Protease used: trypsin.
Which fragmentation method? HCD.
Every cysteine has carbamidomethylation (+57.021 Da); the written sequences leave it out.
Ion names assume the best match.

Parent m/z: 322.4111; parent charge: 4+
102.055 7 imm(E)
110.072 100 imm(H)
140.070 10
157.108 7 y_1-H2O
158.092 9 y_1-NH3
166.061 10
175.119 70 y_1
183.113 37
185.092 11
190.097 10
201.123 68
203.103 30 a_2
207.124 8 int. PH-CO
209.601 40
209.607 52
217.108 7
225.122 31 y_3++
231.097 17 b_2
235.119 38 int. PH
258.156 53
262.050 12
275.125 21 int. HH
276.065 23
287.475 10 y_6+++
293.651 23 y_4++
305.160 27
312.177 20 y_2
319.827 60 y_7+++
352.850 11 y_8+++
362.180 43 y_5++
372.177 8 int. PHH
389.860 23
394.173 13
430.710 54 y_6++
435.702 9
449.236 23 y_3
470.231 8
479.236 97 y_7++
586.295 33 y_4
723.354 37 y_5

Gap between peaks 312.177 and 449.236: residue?
The distance between the peaks is 137.059, which fits the residue mass of histidine (H), 137.059.

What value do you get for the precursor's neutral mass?
1285.615 Da, obtained as 4 × (m/z − 1.00728).

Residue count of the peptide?
10 amino acid residues.

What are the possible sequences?
TEVPHHHHHR (99%)